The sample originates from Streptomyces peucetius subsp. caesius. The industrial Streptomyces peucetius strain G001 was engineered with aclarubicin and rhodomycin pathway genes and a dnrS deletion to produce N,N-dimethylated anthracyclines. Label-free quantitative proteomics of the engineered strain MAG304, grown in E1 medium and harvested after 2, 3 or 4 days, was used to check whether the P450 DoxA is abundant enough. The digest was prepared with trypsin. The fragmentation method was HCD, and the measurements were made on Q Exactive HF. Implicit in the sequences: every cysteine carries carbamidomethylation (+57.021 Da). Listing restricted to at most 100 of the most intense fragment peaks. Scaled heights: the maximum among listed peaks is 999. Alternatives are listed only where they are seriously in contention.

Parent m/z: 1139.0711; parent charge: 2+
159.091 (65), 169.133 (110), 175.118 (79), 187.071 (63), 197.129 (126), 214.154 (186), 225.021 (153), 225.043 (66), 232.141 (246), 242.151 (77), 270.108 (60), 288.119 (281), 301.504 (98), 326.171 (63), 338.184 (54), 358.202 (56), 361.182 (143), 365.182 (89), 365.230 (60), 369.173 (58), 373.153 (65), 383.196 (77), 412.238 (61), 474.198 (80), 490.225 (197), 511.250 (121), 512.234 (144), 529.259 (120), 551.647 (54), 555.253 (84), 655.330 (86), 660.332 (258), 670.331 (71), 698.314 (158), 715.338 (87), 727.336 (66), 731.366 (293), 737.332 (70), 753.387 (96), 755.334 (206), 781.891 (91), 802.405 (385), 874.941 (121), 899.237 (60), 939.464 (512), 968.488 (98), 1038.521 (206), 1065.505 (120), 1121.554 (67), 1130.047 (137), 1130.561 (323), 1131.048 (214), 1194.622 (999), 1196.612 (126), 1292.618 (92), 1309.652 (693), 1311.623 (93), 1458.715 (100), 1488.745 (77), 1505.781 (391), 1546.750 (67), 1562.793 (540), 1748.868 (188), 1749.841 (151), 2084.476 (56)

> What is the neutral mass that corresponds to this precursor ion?
In daltons, 2276.128, from (m/z − 1.00728) × 2.

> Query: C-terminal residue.
It is arginine (R).

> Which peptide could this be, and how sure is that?
QITGEWGPVN(deam)GVVHAAGIEEGR
Confidence: 99%
Close rivals: none in contention

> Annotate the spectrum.
175.118 → y1
232.141 → y2
361.182 → y3
490.225 → y4
660.332 → y6
731.366 → y7
802.405 → y8
939.464 → y9
1038.521 → y10
1194.622 → y12
1309.652 → y13
655.330 → y13 2+
1505.781 → y15
753.387 → y15 2+
1562.793 → y16
781.891 → y16 2+
1748.868 → y17
874.941 → y17 2+
242.151 → b2
529.259 → b5
715.338 → b6
968.488 → b9
1546.750 → b15
1292.618 → y13-NH3
1488.745 → y15-NH3
326.171 → b3-NH3
383.196 → b4-NH3
511.250 → b5-H2O
512.234 → b5-NH3
698.314 → b6-NH3
755.334 → b7-NH3
1065.505 → b10-H2O
1458.715 → b14-NH3
214.154 → a2
1130.047 → precursor-H2O 2+
1130.561 → precursor-NH3 2+
169.133 → int PV-CO
187.071 → int GE
197.129 → int PV
270.108 → int TGE-H2O
288.119 → int TGE
373.153 → int GEW
474.198 → int TGEW
159.091 → Imm-W